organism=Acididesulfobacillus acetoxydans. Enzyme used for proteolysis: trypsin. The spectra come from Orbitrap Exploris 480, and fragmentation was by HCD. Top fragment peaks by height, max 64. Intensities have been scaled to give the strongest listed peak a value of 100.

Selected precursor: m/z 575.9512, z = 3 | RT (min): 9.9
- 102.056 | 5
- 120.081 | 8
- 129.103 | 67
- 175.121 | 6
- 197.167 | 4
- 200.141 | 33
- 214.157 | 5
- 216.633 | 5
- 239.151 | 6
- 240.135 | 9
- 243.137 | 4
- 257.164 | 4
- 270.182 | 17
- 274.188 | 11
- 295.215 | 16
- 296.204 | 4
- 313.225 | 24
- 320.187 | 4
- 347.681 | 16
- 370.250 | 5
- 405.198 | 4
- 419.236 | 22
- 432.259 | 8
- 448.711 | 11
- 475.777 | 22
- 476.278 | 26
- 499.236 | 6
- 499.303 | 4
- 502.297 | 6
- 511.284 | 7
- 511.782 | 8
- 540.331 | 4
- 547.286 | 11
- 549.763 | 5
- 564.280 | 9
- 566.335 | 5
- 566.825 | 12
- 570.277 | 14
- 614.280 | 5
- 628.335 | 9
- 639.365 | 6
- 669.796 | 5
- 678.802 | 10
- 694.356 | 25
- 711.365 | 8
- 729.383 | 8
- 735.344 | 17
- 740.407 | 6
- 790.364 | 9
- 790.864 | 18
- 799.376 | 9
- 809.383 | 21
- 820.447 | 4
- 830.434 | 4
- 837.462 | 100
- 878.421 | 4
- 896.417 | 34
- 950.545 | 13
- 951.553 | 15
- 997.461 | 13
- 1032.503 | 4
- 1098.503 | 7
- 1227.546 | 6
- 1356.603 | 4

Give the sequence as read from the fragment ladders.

The precursor is at m/z 575.9512, its charge is 3+, and its neutral mass is 1724.832 Da.

y series, reading in from the C-terminus, initial value water plus a proton (19.018):
y 432.259: +413.241 = a gap (residues unknown)
y 547.286: +115.027 = D
y 694.356: +147.070 = F
y 809.383: +115.027 = D
y 896.417: +87.034 = S
y 997.461: +101.044 = T
y 1098.503: +101.042 = T
y 1227.546: +129.043 = E
y 1356.603: +129.057 = E
Delta mass, final y ion to intact peptide (MH+): 369.24 = a gap (residues unknown)

b series | from N-terminus | start H+ (1.007):
b2 257.164: +256.157 = a mass that would fit K + Q
b3 370.250: +113.086 = L/I
b5 628.335: +258.085 = possibly E + E
b6 729.383: +101.048 = T
b7 830.434: +101.051 = T
b9 1032.503: +202.069 = a mass that would fit A + M, or C + V, or D + S

Partial sequence: (256.157 Da)LEETTSDFD(413.241 Da). Leu and Ile weigh the same, so both are written L.

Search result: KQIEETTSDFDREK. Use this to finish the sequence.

- KQ: calculated 256.154, observed 256.157
- REK: calculated 413.239, observed 413.241
Whole peptide: calculated 1724.822 Da, measured 1724.832.

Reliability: confident
Interpreted peaks:
mz,ion
432.26,y(3)
216.63,y(3)^2
547.29,y(4)
694.36,y(5)
347.68,y(5)^2
809.38,y(6)
405.20,y(6)^2
896.42,y(7)
448.71,y(7)^2
997.46,y(8)
499.24,y(8)^2
1098.50,y(9)
549.76,y(9)^2
1227.55,y(10)
614.28,y(10)^2
1356.60,y(11)
678.80,y(11)^2
735.34,y(12)^2
799.38,y(13)^2
257.16,b(2)
370.25,b(3)
628.34,b(5)
729.38,b(6)
830.43,b(7)
1032.50,b(9)
790.36,b(13)^2
129.10,y(1)-H2O
669.80,y(11)-H2O^2
790.86,y(13)-NH3^2
239.15,b(2)-H2O
240.14,b(2)-NH3
711.37,b(6)-H2O
570.28,precursor-NH3^3
243.14,int. IE
102.06,immonium E
120.08,immonium F
Probably mixed in: AKLPTHVEVR, 2+, precursor 575.34. Ions: y(1) 175.12, b(2) 200.14, y(2) 274.19, b(3) 313.23, y(5) 639.37, y(6) 740.41, y(7) 837.46, y(8) 950.55